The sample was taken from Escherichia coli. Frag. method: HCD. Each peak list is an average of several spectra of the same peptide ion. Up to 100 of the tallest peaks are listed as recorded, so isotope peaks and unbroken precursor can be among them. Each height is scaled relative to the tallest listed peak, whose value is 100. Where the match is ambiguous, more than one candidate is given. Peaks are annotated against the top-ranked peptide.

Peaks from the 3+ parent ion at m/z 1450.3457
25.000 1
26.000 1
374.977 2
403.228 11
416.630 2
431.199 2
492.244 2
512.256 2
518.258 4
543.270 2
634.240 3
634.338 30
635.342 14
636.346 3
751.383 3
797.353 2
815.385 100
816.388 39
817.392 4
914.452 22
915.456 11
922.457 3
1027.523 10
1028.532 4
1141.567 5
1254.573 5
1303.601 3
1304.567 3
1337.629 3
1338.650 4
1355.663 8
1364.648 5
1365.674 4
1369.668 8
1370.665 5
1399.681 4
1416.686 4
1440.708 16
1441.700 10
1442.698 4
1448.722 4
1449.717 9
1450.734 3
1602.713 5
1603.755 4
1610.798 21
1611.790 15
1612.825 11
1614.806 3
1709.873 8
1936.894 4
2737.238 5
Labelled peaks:
403.228: y3 +LDR
518.258: y4 +D
815.385: y7 +PAE
914.452: y8 +V
1027.523: y9 +I
1141.567: y10 +N
1612.825: y15
1303.601: b12
1416.686: b13 +L
1602.713: b15 +AD
2737.238: b25
797.353: y7-H2O
1365.674: y25-NH3++
816.388: y7 M+1
817.392: y7 M+2
915.456: y8 M+1
1028.532: y9 M+1
Best hit: IVEDMASGLSHYLADQGFDSLQEMVGLAN(deam)N(deam)NIVPAEDLDR (prob. 0.70) or IVEDMASGLSHYLADQGFDSLQEMVGLAN(deam)NN(deam)IVPAEDLDR (prob. 0.10) or IVEDMASGLSHYLADQGFDSLQEMVGLANN(deam)N(deam)IVPAEDLDR (prob. 0.10)
These differ only in where the modification sits.
Taxon: Escherichia coli